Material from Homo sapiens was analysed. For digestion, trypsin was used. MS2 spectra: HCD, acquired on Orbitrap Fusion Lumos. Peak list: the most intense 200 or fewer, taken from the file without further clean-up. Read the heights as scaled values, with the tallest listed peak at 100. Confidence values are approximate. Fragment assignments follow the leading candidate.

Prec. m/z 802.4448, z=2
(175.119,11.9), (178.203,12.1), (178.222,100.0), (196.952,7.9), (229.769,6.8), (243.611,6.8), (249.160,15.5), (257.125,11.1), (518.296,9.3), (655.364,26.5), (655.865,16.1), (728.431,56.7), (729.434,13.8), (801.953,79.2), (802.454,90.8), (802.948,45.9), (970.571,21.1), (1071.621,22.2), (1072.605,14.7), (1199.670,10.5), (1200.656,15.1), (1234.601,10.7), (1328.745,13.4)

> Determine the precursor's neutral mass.
Result 1602.875 Da; calc: (m/z − 1.00728) × 2.

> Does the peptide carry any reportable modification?
Yes, namely a diglycine remnant of ubiquitin on K6.

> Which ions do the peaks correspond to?
175.119 = y1 | 249.160 = a2 | 257.125 = internal-QQ | 518.296 = y4 | 655.364 = y10-H2O++ | 655.865 = y10-H2O++ M+1 | 728.431 = y6 | 729.434 = y6 M+1 | 970.571 = y7 | 1071.621 = y8 | 1199.670 = y9

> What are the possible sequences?
* YIQQTK[GG]PLTLER	99%